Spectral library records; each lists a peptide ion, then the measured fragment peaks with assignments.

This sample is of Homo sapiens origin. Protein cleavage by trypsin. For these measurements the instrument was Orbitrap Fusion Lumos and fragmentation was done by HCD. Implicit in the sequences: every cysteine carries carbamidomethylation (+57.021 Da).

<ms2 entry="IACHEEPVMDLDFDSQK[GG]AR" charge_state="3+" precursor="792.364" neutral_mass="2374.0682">
<MZ>178.215 188.745 201.539 229.118 247.075 265.455 272.171 341.333 419.182 488.298 591.747 611.262 643.169 703.386 704.378 740.305 818.413 936.423 965.483 1080.510 1182.486 1183.495 1308.586 1411.608 1412.158 1412.569 1656.869</MZ>
<i>100.0 8.7 7.4 9.3 8.9 7.4 12.2 8.0 15.9 10.0 10.4 12.2 9.6 21.7 11.3 35.7 36.4 31.9 38.5 37.5 17.1 20.0 14.1 11.2 9.0 10.7 9.0</i>
<assignment>"" "" "" "internal-DL" "internal-MD" "" "" "" "b7^2+" "y3" "b10^2+" "b5" "" "y5" "" "b6" "y6" "b8" "y7" "y8" "b10" "b10 iso1" "" "" "" "" ""</assignment>
</ms2>
Confidence in the match: 0.99

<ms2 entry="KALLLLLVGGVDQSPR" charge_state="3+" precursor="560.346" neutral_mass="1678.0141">
<MZ>168.718 172.072 175.119 178.217 199.181 227.176 240.134 272.174 340.263 426.307 487.263 539.393 602.292 652.478 724.377 737.587 758.380 765.563 815.401 837.463 914.471 978.672</MZ>
<i>4.8 9.6 5.4 55.5 4.9 6.4 7.1 7.6 8.2 8.2 23.5 17.7 30.2 41.2 33.3 6.0 28.9 59.1 100.0 32.1 19.7 7.0</i>
<assignment>"" "" "y1" "" "internal-LL-CO" "internal-LL" "" "y2" "internal-LLL" "b4" "y4" "b5" "y5" "b6" "" "" "y7" "b7" "y8" "" "y9" "b10"</assignment>
</ms2>
Confidence in the match: 0.99